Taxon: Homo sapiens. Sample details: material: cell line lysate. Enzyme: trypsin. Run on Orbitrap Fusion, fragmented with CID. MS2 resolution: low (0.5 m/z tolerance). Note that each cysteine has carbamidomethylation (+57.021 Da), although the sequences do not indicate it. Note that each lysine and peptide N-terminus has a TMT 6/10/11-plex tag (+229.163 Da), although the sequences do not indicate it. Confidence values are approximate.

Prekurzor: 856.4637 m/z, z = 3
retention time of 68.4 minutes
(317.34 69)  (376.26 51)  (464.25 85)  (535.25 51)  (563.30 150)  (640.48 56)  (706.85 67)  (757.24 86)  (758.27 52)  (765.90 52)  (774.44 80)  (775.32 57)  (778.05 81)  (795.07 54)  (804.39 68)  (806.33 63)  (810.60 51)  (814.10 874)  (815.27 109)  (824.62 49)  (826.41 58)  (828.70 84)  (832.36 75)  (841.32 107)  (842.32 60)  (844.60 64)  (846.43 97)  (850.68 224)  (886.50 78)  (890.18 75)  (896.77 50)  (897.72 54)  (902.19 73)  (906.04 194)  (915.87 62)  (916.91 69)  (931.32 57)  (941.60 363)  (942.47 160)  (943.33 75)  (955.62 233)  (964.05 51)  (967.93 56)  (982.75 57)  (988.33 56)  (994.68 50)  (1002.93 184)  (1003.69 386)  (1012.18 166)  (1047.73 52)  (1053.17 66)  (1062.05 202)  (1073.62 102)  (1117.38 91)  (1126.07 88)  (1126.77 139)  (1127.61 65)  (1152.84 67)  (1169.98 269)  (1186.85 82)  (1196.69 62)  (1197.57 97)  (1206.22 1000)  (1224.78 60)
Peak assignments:
m/z 828.70: y8
m/z 941.60: y9 +L
m/z 1126.07: y22^2+
m/z 464.25: b2 +SF
m/z 563.30: b3 +V
m/z 774.44: b5 +PN
m/z 814.10: b14^2+
m/z 906.04: b16^2+ +LA
m/z 955.62: b17^2+ +V
m/z 1012.18: b18^2+ +L
m/z 1062.05: b19^2+ +V
m/z 1197.57: b22^2+ +ISA
m/z 640.48: y6-H2O
m/z 810.60: y8-H2O
m/z 535.25: a3
m/z 1002.93: y20^2+ or b18-H2O^2+
m/z 850.68: prec-H2O^3+
m/z 942.47: y9 M+1
Possible identities:
  SFVPNMIGGASQADLAVLVISAR, carrying a sodium ion in place of a proton (+21.982 Da) at an undetermined site [possible, 40%]
Measured neutral mass: 2566.369 Da